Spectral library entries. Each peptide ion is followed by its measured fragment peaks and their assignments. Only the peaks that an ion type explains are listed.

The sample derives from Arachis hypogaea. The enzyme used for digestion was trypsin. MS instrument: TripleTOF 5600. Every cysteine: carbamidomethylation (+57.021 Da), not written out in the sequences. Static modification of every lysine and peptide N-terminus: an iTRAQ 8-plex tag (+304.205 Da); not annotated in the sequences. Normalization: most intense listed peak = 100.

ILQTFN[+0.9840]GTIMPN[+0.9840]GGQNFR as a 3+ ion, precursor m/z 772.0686
158.094:10 "y1-NH3"
175.121:37 "y1"
418.296:100 "b1"
531.377:48 "b2"
659.435:28 "b3"
678.333:66 "y6"
742.482:22 "b4-H2O"
760.494:19 "b4"
793.356:41 "y7"
890.410:27 "y8"
907.549:19 "b5"
1021.467:10 "y9"
1079.621:12 "b7"
1134.547:10 "y10"
1162.647:26 "b8-H2O"
1180.640:20 "b8"
1293.753:9 "b9"
Match confidence: very likely, 95%

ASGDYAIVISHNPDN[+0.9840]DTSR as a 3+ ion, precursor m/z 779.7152
110.070:24 "H immonium"
136.075:20 "Y immonium"
158.092:7 "y1-NH3"
175.119:13 "y1"
207.087:6 "int SH-H2O"
225.097:12 "int SH"
252.109:9 "int HN"
262.153:5 "y2"
339.142:11 "int SHN"
363.199:31 "y3"
376.248:26 "b1"
463.284:7 "b2"
478.223:40 "y4"
575.243:8 "y5-H2O"
593.255:55 "y5"
635.330:68 "b4"
798.390:49 "b5"
805.329:44 "y7"
869.428:100 "b6"
902.350:7 "y8-NH3"
919.366:15 "y8"
982.512:8 "b7"
1056.442:14 "y9"
1081.591:13 "b8"
1143.478:12 "y10"
1194.665:5 "b9"
1256.551:7 "y11"
1355.617:5 "y12"
2337.130:15 "prec"
Match confidence: near certain, 99%